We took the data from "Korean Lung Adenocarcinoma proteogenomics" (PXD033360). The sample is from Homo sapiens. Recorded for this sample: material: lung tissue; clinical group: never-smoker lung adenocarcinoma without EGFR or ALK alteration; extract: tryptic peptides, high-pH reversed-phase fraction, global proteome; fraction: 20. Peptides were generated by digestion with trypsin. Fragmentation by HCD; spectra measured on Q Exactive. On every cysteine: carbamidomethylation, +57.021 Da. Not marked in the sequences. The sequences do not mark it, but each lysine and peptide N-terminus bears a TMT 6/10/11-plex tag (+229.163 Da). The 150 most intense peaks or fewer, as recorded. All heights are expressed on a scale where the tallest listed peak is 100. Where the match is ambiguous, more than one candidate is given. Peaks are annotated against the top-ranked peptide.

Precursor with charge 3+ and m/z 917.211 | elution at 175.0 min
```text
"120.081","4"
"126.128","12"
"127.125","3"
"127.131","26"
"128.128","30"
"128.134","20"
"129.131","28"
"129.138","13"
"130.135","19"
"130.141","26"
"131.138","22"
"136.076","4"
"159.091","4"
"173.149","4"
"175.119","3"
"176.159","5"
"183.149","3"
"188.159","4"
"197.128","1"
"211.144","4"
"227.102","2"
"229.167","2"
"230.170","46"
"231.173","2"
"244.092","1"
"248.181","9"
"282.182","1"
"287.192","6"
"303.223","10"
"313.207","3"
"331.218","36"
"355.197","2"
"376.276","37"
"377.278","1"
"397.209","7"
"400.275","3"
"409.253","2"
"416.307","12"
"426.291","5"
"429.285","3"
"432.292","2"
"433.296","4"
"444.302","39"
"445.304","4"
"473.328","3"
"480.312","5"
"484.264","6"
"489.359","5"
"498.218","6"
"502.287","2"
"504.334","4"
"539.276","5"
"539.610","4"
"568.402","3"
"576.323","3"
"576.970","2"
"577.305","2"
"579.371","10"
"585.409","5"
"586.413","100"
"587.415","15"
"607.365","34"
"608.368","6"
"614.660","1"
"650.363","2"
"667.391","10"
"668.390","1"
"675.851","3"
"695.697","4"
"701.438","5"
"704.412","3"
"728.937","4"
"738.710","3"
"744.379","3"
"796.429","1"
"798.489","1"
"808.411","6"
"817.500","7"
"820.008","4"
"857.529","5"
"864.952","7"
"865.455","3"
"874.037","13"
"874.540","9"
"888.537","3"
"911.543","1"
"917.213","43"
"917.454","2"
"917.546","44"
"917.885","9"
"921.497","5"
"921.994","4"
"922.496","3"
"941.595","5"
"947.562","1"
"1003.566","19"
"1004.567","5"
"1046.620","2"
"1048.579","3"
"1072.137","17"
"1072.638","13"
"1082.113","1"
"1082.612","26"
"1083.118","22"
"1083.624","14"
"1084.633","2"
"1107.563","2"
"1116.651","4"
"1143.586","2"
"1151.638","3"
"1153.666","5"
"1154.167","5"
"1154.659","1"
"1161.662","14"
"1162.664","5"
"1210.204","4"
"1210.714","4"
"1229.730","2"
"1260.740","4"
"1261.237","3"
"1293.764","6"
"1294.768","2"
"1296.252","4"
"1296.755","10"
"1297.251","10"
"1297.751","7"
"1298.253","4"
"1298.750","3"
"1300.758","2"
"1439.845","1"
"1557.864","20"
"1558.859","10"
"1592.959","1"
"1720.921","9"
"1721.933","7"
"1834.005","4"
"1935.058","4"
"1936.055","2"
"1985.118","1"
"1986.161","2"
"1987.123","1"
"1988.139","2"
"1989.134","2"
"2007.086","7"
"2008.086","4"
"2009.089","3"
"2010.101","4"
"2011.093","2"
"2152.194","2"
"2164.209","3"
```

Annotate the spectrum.
376.276 -> y1, 489.359 -> y2, 586.413 -> y3, 701.438 -> y4, 857.529 -> y6, 1293.764 -> y10, 874.037 -> y14^2, 1072.137 -> y18^2, 1153.666 -> y19^2, 1210.204 -> y20^2, 331.218 -> b1, 444.302 -> b2, 607.365 -> b3, 704.412 -> b4, 817.500 -> b5, 888.537 -> b6, 1003.566 -> b7, 1116.651 -> b8, 1229.730 -> b9, 1300.758 -> b10, 728.937 -> b11^2, 2164.209 -> b18, 1082.612 -> b18^2, 568.402 -> y3-H2O, 426.291 -> b2-H2O, 1439.845 -> b11-NH3, 303.223 -> a1, 416.307 -> a2, 579.371 -> a3, 917.213 -> precursor^3, 183.149 -> int(PL-CO), 211.144 -> int(PL), 227.102 -> int(PE), 282.182 -> int(PLA), 397.209 -> int(PLAD), 498.218 -> int(PEGVD), 136.076 -> immonium Y, 230.170 -> intact tag, 126.128 -> reporter, 127.125 -> reporter, 127.131 -> reporter, 128.128 -> reporter, 128.134 -> reporter, 129.131 -> reporter, 129.138 -> reporter, 130.135 -> reporter, 130.141 -> reporter, 131.138 -> reporter, 231.173 -> intact tag 13C, 377.278 -> y1 13C, 445.304 -> b2 13C, 587.415 -> y3 13C, 608.368 -> b3 13C, 874.540 -> y14^2 13C, 917.546 -> precursor^3 13C, 917.885 -> precursor^3 13C2, 1004.567 -> b7 13C, 1072.638 -> y18^2 13C, 1083.118 -> b18^2 13C, 1083.624 -> b18^2 13C2, 1154.167 -> y19^2 13C, 1210.714 -> y20^2 13C, 1294.768 -> y10 13C

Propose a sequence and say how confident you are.
TIYPLADLLARPLPEGVDPLK
Assignment confidence: 0.99

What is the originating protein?
Supervillin (SVIL, O95425), residues 2155 to 2175.

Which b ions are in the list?
b1, b2, b3, b4, b5, b6, b7, b8, b9, b10, b11 and b18.